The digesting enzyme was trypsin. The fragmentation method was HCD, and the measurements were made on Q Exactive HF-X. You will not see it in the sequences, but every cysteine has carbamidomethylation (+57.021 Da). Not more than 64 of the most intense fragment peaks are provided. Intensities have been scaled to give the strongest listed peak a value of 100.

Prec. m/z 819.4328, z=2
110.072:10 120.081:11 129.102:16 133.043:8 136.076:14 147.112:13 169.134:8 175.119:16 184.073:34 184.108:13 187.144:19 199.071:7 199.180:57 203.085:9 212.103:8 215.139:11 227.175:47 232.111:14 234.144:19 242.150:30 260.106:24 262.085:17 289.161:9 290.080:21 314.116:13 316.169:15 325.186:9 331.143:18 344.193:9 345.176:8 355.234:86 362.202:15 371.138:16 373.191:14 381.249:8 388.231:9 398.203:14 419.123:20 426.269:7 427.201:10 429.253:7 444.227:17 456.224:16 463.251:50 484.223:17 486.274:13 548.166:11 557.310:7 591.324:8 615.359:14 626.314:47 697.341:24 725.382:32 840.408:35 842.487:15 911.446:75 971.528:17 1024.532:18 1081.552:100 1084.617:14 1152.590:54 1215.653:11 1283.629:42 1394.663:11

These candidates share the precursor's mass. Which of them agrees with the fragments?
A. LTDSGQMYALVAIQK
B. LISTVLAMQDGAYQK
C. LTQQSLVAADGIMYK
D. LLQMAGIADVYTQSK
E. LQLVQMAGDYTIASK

D
Tally of matched b and y ions: 2 for A, 2 for B, 2 for C, 17 for D and 5 for E.

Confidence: near certain, 99%
Marked peaks: [(1081.552, "y(10)"), (355.234, "b(3)"), (911.446, "y(8)"), (199.180, "a(2)"), (1152.590, "y(11)"), (463.251, "y(4)"), (227.175, "b(2)"), (626.314, "y(5)"), (1283.629, "y(12)"), (840.408, "y(7)"), (725.382, "y(6)"), (242.150, "int LQ"), (260.106, "int QM"), (697.341, "y(13)-H2O++"), (234.144, "y(2)"), (1024.532, "y(9)"), (331.143, "int QMA"), (444.227, "int LQMA"), (129.102, "y(1)-H2O"), (456.224, "y(8)++"), (362.202, "y(3)"), (373.191, "int LQM"), (136.076, "Y immonium"), (232.111, "int QM-CO"), (147.112, "y(1)"), (486.274, "b(4)"), (1394.663, "y(13)-NH3"), (344.193, "y(3)-H2O"), (203.085, "int MA"), (345.176, "y(3)-NH3"), (557.310, "b(5)")]